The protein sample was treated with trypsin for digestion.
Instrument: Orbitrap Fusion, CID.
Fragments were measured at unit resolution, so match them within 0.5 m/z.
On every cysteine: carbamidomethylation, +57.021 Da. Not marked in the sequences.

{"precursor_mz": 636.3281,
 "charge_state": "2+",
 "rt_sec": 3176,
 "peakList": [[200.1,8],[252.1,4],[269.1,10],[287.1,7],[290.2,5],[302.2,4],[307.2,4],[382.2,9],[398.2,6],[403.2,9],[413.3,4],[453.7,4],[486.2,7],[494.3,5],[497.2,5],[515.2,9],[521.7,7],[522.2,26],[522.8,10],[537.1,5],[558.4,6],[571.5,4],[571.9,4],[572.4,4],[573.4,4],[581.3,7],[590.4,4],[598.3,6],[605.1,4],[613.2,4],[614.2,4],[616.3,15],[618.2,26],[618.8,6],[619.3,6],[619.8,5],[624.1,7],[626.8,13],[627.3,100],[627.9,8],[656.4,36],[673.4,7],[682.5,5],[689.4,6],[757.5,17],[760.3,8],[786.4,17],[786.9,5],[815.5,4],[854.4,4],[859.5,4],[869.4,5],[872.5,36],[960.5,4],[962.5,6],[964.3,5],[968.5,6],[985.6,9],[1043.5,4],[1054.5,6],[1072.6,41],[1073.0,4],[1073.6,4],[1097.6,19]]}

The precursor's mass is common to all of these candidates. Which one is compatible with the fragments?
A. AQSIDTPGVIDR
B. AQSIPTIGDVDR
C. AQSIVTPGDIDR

It's A: AQSIDTPGVIDR. Matched b and y fragment ions: 14 for A, 10 for B and 10 for C.

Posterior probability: 99%
Peaks accounted for: 627.3 precursor-H2O^2, 1072.6 y10, 872.5 y8, 656.4 y6, 1097.6 b11, 757.5 y7, 616.3 b6, 269.1 b3-H2O, 403.2 y3, 985.6 y9, 515.2 b5, 382.2 b4-H2O, 200.1 b2, 287.1 b3, 598.3 b6-H2O, 968.5 y9-NH3, 1054.5 y10-H2O, 869.4 b9, 290.2 y2, 497.2 b5-H2O, 854.4 y8-H2O